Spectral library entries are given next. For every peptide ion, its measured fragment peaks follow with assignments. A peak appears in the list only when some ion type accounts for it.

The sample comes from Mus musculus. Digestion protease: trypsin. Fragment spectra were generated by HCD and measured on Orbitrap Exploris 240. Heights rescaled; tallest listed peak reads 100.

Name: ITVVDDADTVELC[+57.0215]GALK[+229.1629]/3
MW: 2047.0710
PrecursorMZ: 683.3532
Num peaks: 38
133.041 26 imm(C(cam))
171.147 5 internal-VV-CO
173.126 8 internal-TV-CO
183.110 4 internal-TV-H2O
187.141 15 a2
197.125 23 b2-H2O
199.141 4 internal-VV
201.120 9 internal-TV
215.136 21 b2
217.079 4 internal-DT
218.056 9 internal-C[+57.0215]G
229.115 4 internal-VE
230.166 25 tag ion
289.092 17 internal-C[+57.0215]GA
296.192 28 b3-H2O
300.187 4 internal-TVV
302.093 7 internal-DDA
314.202 5 b3
330.124 7 internal-VDD
376.270 84 y1
401.160 4 internal-VDDA
413.269 6 b4
417.118 8 internal-DDAD
489.352 72 y2
528.293 4 b5
560.388 28 y3
617.408 100 y4
625.308 4 b6-H2O
643.320 5 b6
696.344 4 b7-H2O
714.354 5 b7
777.435 52 y5
811.366 4 b8-H2O
829.376 8 b8
890.517 16 y6
912.415 13 b9-H2O
930.423 9 b9
1019.558 9 y7
Assignment confidence: secure, 99%

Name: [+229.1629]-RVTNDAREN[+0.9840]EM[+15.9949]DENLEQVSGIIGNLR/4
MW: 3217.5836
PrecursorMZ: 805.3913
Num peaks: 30
175.116 15 y1
230.167 5 tag ion
258.141 6 internal-SGI
408.226 12 b5++
429.553 18 b9+++
459.260 25 y4
472.208 7 internal-DARE
559.920 9 b12+++
572.343 38 y5
586.313 10 b8++
635.315 8 b9-NH3++
640.947 18 b14+++
641.280 26 b14+++ isotope
643.826 61 b9++
685.423 9 y6
742.444 43 y7
815.443 37 b5
829.474 100 y8
839.376 8 b12++
903.895 5 b13++
904.399 6 b13++ isotope
928.541 29 y9
952.405 6 b14-NH3++
960.917 19 b14++
961.417 31 b14++ isotope
1039.573 9 y10-NH3
1056.597 19 y10
1081.979 7 b16++
1082.478 16 b16++ isotope
1185.641 8 y11
Assignment confidence: secure, 98%